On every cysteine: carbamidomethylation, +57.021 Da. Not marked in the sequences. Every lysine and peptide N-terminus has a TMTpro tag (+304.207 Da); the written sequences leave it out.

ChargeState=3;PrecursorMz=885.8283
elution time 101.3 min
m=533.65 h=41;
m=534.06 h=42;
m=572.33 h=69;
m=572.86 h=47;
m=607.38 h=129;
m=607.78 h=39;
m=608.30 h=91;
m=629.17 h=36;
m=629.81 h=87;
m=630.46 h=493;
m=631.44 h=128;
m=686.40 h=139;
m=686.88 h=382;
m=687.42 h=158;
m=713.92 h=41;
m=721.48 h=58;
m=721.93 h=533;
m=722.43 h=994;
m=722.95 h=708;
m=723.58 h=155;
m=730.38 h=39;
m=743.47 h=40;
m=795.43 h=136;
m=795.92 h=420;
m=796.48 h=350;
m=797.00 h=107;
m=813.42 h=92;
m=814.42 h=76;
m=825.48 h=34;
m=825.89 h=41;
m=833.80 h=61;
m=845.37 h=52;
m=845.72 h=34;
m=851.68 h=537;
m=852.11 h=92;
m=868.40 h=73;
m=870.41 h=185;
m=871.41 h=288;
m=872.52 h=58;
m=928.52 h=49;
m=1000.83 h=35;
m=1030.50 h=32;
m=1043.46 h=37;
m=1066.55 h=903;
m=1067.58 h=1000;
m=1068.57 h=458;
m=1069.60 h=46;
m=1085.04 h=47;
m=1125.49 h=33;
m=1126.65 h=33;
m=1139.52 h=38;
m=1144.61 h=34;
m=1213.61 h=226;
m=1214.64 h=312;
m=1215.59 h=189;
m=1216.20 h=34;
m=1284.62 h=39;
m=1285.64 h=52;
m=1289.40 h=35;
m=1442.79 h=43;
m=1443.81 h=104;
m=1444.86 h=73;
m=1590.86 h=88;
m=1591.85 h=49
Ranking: {"VLLPSSEIDLAFPVPVNADAAGR": 0.90}
Modifications: only the fixed ones
Formula: C114[13C]7H196N28[15N]2O36
Calculated monoisotopic mass: 2654.4604 Da
Share of listed intensity explained: 35%
Backbone bonds with an ion: 7 of 22
Order not shown by the fragments: V1-L3, P4-E7, I8-D9, P13-V14, P15-R23
Identified fragments: 534.06 is y11²⁺, 607.38 is y12²⁺, 629.81 is b9²⁺, 630.46 is b3, 631.44 is b3 M+1, 686.40 is b10²⁺, 721.93 is b11²⁺, 795.92 is b12²⁺, 796.48 is b5-H2O, 813.42 is y16²⁺, 870.41 is y9, 1030.50 is b7, 1066.55 is y11, 1213.61 is y12, 1284.62 is y13, 1442.79 is b11

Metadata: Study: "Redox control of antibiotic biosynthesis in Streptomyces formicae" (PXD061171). The specimen is from Streptomyces formicae. Protease used: trypsin. Fragmentation: CID; instrument: Orbitrap Eclipse. Fragment m/z values are accurate only to about 0.5.